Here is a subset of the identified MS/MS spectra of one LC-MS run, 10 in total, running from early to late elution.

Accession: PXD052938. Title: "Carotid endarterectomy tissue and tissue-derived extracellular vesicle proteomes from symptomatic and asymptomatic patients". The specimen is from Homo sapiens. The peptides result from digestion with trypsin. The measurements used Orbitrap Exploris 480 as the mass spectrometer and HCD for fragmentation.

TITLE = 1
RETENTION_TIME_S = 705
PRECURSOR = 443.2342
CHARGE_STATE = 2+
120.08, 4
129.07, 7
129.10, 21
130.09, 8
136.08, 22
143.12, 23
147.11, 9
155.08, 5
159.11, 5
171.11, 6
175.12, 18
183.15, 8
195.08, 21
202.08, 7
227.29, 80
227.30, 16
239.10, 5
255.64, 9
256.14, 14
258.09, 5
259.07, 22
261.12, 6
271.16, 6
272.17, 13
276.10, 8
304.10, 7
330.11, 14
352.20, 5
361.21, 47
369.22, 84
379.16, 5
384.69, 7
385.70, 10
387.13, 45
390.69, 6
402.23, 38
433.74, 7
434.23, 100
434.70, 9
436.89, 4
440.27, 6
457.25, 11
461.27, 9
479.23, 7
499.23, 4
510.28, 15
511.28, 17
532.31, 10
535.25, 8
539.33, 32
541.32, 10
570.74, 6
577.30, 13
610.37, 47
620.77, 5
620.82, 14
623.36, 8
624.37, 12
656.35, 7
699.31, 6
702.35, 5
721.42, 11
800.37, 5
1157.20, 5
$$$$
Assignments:
* 175.12 = y1
* 272.17 = y2
* 369.22 = y3
* 539.33 = y5
* 610.37 = y6
* 276.10 = b2
* 352.20 = y3-NH3
* 258.09 = b2-H2O
* 259.07 = b2-NH3
* 330.11 = b3-NH3
* 387.13 = b4-NH3
* 499.23 = b5-H2O
* 434.23 = precursor-H2O^2
Plausible peptides: {"QM[+15.9949]AGLPPR": "99%"}

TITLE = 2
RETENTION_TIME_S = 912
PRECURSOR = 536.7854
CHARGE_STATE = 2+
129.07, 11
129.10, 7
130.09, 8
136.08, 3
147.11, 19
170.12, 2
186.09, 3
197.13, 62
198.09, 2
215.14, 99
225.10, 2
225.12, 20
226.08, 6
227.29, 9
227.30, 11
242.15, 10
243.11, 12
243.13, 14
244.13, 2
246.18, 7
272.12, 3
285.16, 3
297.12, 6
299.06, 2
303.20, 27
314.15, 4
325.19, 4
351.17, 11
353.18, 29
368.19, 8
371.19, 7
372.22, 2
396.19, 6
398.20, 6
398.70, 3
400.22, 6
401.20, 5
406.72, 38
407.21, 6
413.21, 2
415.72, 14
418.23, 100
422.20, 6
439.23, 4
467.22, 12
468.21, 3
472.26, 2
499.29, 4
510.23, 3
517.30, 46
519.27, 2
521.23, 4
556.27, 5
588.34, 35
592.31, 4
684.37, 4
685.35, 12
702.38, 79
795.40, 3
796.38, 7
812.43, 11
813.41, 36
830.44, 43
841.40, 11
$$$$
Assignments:
* 147.11 = y1
* 418.23 = y4
* 517.30 = y5
* 588.34 = y6
* 472.26 = y10^2
* 556.27 = b6
* 129.10 = y1-H2O
* 130.09 = y1-NH3
* 400.22 = y4-H2O
* 401.20 = y4-NH3
* 499.29 = y5-H2O
* 297.12 = b3-H2O
* 467.22 = b5-H2O
* 468.21 = b5-NH3
* 242.15 = internal AVA
* 272.12 = internal PSS
* 371.19 = internal VPSS
Plausible peptides: {"EGQAVAVPSSK": "98%"}

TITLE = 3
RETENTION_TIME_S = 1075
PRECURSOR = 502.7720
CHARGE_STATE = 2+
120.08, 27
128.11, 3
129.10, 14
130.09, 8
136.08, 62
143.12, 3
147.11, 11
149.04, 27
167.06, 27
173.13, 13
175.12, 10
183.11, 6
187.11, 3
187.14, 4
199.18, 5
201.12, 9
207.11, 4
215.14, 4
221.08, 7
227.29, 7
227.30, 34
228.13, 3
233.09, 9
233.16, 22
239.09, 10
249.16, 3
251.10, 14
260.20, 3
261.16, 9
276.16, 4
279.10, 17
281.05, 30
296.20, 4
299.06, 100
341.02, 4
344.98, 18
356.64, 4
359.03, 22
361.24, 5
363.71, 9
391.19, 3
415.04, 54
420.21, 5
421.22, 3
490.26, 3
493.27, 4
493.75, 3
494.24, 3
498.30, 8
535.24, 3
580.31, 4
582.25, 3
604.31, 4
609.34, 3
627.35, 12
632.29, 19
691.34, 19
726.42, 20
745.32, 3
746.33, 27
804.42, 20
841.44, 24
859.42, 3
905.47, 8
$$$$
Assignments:
* 175.12 = y1
* 391.19 = y3
* 490.26 = y4
* 604.31 = y5
* 691.34 = y6
* 804.42 = y7
* 905.47 = y8
* 201.12 = b2
* 183.11 = b2-H2O
* 296.20 = b3-H2O
* 173.13 = a2
Plausible peptides: {"VTLSNVSER": "90%"}
Likely interfering peptide: FLNPDGSEK [z=2] - y1 147.11, b2 261.16, y2 276.16, y4 420.21, y5 535.24, y6 632.29, y7 746.33, y8 859.42

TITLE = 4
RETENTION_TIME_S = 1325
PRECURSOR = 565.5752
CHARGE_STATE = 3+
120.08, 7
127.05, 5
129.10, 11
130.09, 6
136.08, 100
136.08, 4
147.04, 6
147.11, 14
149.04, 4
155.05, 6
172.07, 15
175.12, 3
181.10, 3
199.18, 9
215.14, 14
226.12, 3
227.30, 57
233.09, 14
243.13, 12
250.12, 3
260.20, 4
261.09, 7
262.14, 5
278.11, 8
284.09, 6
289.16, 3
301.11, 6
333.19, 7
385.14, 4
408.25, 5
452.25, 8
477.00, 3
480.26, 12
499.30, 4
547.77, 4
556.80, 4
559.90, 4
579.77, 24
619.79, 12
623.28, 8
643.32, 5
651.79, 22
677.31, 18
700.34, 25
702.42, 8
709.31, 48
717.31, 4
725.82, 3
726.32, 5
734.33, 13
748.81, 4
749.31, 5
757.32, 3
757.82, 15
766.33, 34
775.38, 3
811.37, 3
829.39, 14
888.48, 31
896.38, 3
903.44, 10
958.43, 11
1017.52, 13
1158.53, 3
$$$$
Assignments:
* 147.11 = y1
* 262.14 = y2
* 1158.53 = y9
* 579.77 = y9^2
* 623.28 = y10^2
* 651.79 = y11^2
* 709.31 = y12^2
* 766.33 = y13^2
* 278.11 = b2
* 129.10 = y1-H2O
* 130.09 = y1-NH3
* 547.77 = y9-CH4SO^2
* 619.79 = y11-CH4SO^2
* 677.31 = y12-CH4SO^2
* 734.33 = y13-CH4SO^2
* 757.32 = y13-H2O^2
* 757.82 = y13-NH3^2
* 261.09 = b2-NH3
* 250.12 = a2
* 559.90 = precursor-NH3^3
* 120.08 = F immonium
* 136.08 = Y immonium
Plausible peptides: {"YNDGSPGREFYM[+15.9949]DK": "99%"}

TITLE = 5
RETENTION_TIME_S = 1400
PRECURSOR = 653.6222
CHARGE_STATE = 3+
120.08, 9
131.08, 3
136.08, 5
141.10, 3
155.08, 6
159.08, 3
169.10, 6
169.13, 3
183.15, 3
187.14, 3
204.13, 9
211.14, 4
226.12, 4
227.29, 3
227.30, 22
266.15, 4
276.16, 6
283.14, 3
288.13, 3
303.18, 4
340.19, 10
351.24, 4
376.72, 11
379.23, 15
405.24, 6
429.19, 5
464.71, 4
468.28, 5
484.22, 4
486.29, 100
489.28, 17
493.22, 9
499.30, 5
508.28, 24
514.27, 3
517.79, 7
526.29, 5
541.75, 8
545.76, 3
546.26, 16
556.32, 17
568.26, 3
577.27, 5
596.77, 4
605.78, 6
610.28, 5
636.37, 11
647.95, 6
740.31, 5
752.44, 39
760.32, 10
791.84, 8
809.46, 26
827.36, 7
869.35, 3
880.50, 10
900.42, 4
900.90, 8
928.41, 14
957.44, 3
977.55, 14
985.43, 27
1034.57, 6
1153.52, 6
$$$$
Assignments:
* 204.13 = y2
* 740.31 = y6
* 869.35 = y7
* 791.84 = y13^2
* 827.36 = y14^2
* 900.90 = y15^2
* 159.08 = b2
* 545.76 = b10^2
* 610.28 = b11^2
* 288.13 = b3-H2O
* 131.08 = a2
* 647.95 = precursor-NH3^3
* 120.08 = F immonium
* 136.08 = Y immonium
Plausible peptides: {"GTFAHRDFSAEYEEDGK": "90%"}

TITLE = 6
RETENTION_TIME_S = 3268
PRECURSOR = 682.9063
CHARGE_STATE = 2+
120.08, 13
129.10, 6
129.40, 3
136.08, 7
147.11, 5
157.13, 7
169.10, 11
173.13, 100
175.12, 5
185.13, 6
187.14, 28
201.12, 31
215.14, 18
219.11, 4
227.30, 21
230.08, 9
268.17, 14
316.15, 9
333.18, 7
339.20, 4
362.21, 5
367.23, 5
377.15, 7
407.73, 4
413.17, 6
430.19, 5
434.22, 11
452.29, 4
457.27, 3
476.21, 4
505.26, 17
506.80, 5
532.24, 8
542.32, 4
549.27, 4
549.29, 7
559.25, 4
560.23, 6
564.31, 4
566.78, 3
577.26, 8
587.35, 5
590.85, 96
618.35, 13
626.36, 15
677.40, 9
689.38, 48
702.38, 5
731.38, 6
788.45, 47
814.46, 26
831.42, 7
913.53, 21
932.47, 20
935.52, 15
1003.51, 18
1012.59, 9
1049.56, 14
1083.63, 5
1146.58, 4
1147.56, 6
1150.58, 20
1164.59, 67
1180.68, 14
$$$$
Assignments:
* 175.12 = y1
* 564.31 = y4
* 677.40 = y5
* 814.46 = y6
* 407.73 = y6^2
* 913.53 = y7
* 457.27 = y7^2
* 1012.59 = y8
* 506.80 = y8^2
* 1083.63 = y9
* 542.32 = y9^2
* 1180.68 = y10
* 590.85 = y10^2
* 626.36 = y11^2
* 185.13 = b2
* 452.29 = b5
* 157.13 = a2
* 268.17 = internal PAV
* 339.20 = internal APAV
* 367.23 = internal PAVV
* 120.08 = F immonium
Plausible peptides: {"IAPAVVHIELFR": "99%"}

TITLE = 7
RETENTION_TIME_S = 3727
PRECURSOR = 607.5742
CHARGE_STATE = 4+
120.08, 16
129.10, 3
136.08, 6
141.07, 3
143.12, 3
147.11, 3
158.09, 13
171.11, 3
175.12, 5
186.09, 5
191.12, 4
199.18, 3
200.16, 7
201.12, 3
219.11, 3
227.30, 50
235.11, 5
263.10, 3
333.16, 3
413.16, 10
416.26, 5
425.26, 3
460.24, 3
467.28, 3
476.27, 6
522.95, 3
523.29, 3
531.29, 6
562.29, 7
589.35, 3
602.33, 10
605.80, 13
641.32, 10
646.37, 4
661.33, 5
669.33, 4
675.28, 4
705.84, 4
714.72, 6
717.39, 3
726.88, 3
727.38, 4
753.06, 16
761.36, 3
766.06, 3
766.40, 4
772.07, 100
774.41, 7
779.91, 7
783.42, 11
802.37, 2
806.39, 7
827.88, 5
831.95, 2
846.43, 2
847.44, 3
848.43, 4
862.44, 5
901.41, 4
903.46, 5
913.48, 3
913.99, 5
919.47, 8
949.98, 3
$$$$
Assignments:
* 175.12 = y1
* 416.26 = y3
* 531.29 = y4
* 602.33 = y5
* 862.44 = y7
* 714.72 = y17^3
* 753.06 = y18^3
* 772.07 = y19^3
* 171.11 = b2
* 783.42 = b13^2
* 831.95 = b14^2
* 913.48 = b15^2
* 158.09 = y1-NH3
* 774.41 = b13-H2O^2
* 143.12 = a2
* 235.11 = internal YA
* 136.08 = Y immonium
* 913.99 = b15^2 13C
Plausible peptides: {"IGDNLRELQQRLEPYADQLR": "90%"}
Likely interfering peptide: RFDEILEASDGIMVAR [z=3] - y4 476.27, y5 589.35, y6 646.37, b5 661.33, y8 848.43, b7 903.46, y9 919.47

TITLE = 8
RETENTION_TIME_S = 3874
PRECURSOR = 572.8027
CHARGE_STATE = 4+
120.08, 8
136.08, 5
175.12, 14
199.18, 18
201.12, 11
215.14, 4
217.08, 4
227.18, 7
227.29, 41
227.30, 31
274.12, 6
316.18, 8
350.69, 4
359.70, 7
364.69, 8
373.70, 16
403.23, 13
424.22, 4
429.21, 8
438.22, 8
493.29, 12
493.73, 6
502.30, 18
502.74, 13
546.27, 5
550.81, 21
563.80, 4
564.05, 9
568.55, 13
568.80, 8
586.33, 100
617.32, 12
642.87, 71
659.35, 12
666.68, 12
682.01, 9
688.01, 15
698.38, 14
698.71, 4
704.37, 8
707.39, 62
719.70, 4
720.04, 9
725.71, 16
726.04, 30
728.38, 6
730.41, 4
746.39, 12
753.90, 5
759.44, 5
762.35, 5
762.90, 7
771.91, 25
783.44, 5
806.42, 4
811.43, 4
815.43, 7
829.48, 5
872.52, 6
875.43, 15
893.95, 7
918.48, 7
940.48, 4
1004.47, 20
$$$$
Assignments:
* 175.12 = y1
* 403.23 = y3
* 502.30 = y4
* 617.32 = y5
* 730.41 = y6
* 829.48 = y7
* 493.29 = y8^2
* 550.81 = y9^2
* 586.33 = y10^2
* 642.87 = y11^2
* 707.39 = y12^2
* 771.91 = y13^2
* 815.43 = y14^2
* 688.01 = y17^3
* 725.71 = y18^3
* 227.18 = b2
* 659.35 = b5
* 746.39 = b6
* 373.70 = b6^2
* 875.43 = b7
* 438.22 = b7^2
* 1004.47 = b8
* 502.74 = b8^2
* 893.95 = b15^2
* 698.38 = y12-H2O^2
* 762.90 = y13-H2O^2
* 806.42 = y14-H2O^2
* 728.38 = b6-H2O
* 364.69 = b6-H2O^2
* 811.43 = b7-CH4SO
* 429.21 = b7-H2O^2
* 940.48 = b8-CH4SO
* 493.73 = b8-H2O^2
* 199.18 = a2
* 568.55 = precursor-NH3^4
* 217.08 = internal ES
* 546.27 = internal LRM[+15.9949]E
* 568.80 = precursor-NH3^4 13C
* 726.04 = y18^3 13C
Plausible peptides: {"LLRM[+15.9949]ESEELADRVLDVVER": "99%"}

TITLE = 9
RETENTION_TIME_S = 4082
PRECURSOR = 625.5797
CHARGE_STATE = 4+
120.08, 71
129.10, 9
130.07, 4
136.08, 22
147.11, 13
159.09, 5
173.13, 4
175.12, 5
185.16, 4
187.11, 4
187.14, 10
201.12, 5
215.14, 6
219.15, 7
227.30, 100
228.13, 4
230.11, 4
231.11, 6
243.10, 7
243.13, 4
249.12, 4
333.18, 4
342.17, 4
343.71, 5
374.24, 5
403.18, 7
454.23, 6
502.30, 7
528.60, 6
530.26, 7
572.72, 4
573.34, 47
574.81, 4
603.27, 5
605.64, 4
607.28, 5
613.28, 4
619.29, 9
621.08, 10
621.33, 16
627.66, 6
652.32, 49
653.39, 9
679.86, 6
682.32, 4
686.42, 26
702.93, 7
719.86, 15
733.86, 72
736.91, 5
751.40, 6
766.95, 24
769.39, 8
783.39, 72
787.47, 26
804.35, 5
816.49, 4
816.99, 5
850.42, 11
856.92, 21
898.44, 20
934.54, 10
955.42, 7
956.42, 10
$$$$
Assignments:
* 147.11 = y1
* 374.24 = y3
* 502.30 = y4
* 573.34 = y5
* 686.42 = y6
* 343.71 = y6^2
* 787.47 = y7
* 934.54 = y8
* 850.42 = b7
* 652.32 = b11^2
* 733.86 = b12^2
* 783.39 = b13^2
* 856.92 = b14^2
* 129.10 = y1-H2O
* 898.44 = b15-H2O^2
* 621.08 = precursor-H2O^4
* 621.33 = precursor-NH3^4
* 187.14 = internal TL-CO
* 215.14 = internal TL
* 228.13 = internal NL
* 231.11 = internal FT-H2O
* 243.13 = internal LE
* 249.12 = internal FT
* 454.23 = internal PQLD
* 120.08 = F immonium
* 136.08 = Y immonium
Plausible peptides: {"ADLEQRHPQLDYVFTLAQNLK": "99%"}

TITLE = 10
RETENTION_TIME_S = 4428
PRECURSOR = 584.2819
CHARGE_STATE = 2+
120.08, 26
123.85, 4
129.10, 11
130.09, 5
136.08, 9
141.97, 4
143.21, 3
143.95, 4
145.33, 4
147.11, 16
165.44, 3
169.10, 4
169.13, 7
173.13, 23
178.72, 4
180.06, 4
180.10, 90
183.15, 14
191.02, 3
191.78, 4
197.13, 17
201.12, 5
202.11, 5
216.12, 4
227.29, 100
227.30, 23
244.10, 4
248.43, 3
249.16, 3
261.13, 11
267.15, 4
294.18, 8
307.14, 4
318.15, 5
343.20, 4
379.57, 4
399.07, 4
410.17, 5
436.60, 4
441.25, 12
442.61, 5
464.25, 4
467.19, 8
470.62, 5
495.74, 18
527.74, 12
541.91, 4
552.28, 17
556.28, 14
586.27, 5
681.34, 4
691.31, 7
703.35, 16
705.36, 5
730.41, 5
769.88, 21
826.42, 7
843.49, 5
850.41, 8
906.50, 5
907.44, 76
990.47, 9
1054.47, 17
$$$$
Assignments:
* 147.11 = y1
* 294.18 = y2
* 441.25 = y3
* 556.28 = y4
* 703.35 = y5
* 850.41 = y6
* 907.44 = y7
* 1054.47 = y8
* 527.74 = y8^2
* 261.13 = b2
* 318.15 = b3
* 129.10 = y1-H2O
* 130.09 = y1-NH3
* 990.47 = y8-CH4SO
* 495.74 = y8-CH4SO^2
* 197.13 = b2-CH4SO
* 552.28 = precursor-CH4SO^2
* 410.17 = internal FFD
* 467.19 = internal GFFD
* 120.08 = F immonium
Plausible peptides: {"LM[+15.9949]GFFDFFK": "99%"}